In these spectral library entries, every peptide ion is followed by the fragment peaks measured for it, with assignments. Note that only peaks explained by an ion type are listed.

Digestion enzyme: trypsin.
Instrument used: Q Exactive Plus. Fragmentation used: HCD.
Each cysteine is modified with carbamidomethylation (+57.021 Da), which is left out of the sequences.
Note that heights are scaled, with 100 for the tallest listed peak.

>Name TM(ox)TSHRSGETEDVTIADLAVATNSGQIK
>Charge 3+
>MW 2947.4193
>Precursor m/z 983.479
215.14  11 (internal TI); 260.19  9 (y2); 401.20  7 (internal TIAD); 445.28  8 (y4); 532.31  9 (y5);
617.26  11 (b11²⁺); 646.35  18 (y6); 666.26  6 (b12-NH3²⁺); 674.77  82 (b12²⁺); 715.31  9 (b13-H2O²⁺);
724.31  50 (b13²⁺); 730.33  9 (b6); 747.40  38 (y7); 765.82  74 (b14-H2O²⁺); 774.83  57 (b14²⁺);
818.43  59 (y8); 822.37  29 (b15-H2O²⁺); 831.37  10 (b15²⁺); 831.88  16 (b15²⁺ 13C); 866.89  9 (b16²⁺);
867.40  14 (b16²⁺ 13C); 915.40  12 (b17-H2O²⁺); 917.50  65 (y9); 924.40  100 (b17²⁺); 980.95  15 (b18²⁺);
988.53  63 (y10); 1016.46  20 (b19²⁺); 1101.62  16 (y11); 1198.63  7 (y12-H2O); 1216.65  33 (y12);
1287.69  44 (y13); 1348.54  10 (b12); 1400.77  11 (y14); 1447.60  13 (b13)
Conf.: almost certain, 98%